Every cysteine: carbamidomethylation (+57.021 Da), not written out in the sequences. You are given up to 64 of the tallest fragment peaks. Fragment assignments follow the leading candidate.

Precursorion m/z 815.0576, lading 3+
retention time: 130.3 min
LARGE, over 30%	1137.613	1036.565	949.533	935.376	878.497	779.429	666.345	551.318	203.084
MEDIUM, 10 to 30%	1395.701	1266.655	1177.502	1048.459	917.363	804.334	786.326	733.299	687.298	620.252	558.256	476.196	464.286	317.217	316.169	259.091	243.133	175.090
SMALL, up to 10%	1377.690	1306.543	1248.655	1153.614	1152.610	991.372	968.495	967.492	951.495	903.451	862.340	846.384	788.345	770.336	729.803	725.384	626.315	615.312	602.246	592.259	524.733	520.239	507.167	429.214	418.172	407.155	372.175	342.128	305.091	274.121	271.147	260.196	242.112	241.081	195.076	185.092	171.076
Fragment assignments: 260.196 y2 | 317.217 y3 | 464.286 y4 | 551.318 y5 | 666.345 y6 | 779.429 y7 | 878.497 y8 | 949.533 y9 | 1036.565 y10 | 1137.613 y11 | 1266.655 y12 | 1395.701 y13 | 203.084 b2 | 316.169 b3 | 476.196 b4 | 620.252 b6 | 804.334 b8 | 935.376 b9 | 1048.459 b10 | 1177.502 b11 | 1306.543 b12 | 1248.655 y12-H2O | 1377.690 y13-H2O | 903.451 y17-H2O++ | 602.246 b6-H2O | 786.326 b8-H2O | 917.363 b9-H2O | 175.090 a2 | 592.259 a6 | 185.092 internal SP | 241.081 internal EE-H2O | 242.112 internal GSP | 243.133 internal LE | 259.091 internal EE | 274.121 internal IC | 305.091 internal CGS | 372.175 internal LEE | 407.155 internal DSFG | 418.172 internal ICGS | 429.214 internal PSML | 558.256 internal PSMLE | 687.298 internal PSMLEE
Candidate sequences:
#1 AMICGSPSMLEETSAVLDSFGLK (99%)
PTMs: only the fixed ones
Formula: C104H171N25O36S3
Calculated monoisotopic mass: 2442.1481 Da
Error: +1.2 ppm
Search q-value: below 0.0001
Taxon: Pseudomonas aeruginosa
Measured neutral mass: 2442.151 Da
Residues whose order the peaks leave open: A1-M2, G5-S6, P7-S8, L22-K23

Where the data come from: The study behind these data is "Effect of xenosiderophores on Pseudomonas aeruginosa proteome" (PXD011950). Source species: Pseudomonas aeruginosa PAO1. Conditions of this sample: strain: PAO1; material: cell lysate; medium: iron-starvation medium. The peptides result from digestion with trypsin. Data were collected on Q Exactive.